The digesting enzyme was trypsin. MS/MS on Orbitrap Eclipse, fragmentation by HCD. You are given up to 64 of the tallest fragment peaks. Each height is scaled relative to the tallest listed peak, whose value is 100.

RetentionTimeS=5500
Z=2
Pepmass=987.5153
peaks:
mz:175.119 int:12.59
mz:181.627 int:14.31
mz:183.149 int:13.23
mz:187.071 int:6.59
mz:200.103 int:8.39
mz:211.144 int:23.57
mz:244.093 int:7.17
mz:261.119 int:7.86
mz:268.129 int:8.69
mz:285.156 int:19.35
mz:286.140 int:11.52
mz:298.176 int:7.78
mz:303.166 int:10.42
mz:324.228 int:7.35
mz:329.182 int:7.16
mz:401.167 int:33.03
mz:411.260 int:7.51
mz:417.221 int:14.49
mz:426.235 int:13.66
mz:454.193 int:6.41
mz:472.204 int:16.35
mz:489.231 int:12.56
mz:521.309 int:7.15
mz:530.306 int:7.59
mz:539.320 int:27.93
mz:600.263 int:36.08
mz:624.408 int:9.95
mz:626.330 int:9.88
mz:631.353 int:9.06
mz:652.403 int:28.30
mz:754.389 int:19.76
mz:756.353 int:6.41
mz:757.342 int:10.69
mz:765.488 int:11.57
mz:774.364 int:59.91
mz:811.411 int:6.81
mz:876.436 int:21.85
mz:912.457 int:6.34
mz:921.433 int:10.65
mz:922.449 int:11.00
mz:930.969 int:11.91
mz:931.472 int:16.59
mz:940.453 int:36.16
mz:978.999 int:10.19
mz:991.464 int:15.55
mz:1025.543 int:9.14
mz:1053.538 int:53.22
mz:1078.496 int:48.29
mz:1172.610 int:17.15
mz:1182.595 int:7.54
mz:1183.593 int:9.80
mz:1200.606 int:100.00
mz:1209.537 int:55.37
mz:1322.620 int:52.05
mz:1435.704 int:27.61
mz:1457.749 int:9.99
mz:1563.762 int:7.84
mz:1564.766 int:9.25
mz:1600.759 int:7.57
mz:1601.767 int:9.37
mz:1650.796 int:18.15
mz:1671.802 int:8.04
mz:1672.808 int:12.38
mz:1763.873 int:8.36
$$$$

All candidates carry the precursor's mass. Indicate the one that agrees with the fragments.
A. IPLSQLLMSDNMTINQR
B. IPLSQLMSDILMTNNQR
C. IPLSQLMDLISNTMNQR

The peptide is IPLSQLLMSDNMTINQR (A).

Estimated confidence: firm, 99%
Peak labels:
- y1, 175.119
- a2, 183.149
- b2, 211.144
- internal PLS, 298.176
- b3, 324.228
- internal LSQ, 329.182
- b4, 411.260
- y3, 417.221
- internal PLSQ, 426.235
- b5-H2O, 521.309
- y4, 530.306
- b5, 539.320
- a6, 624.408
- y5, 631.353
- b6, 652.403
- b7, 765.488
- y7, 876.436
- y16-NH3++, 922.449
- y16++, 930.969
- y16++ 13C, 931.472
- p-NH3++, 978.999
- y8, 991.464
- y9, 1078.496
- y10, 1209.537
- y11, 1322.620
- y12, 1435.704
- y13, 1563.762
- y13 13C, 1564.766
- y14, 1650.796
- y15, 1763.873
Apparently also in the isolation window: FLLDHQGELFPSTDAQGV, 2+, precursor 987.49. Ions: y3 303.166, y5 489.231, b5 626.330, b6 754.389, y8 774.364, b7 811.411, y9 921.433, b8 940.453, b9 1053.538, b10 1200.606, b14 1600.759, b15 1671.802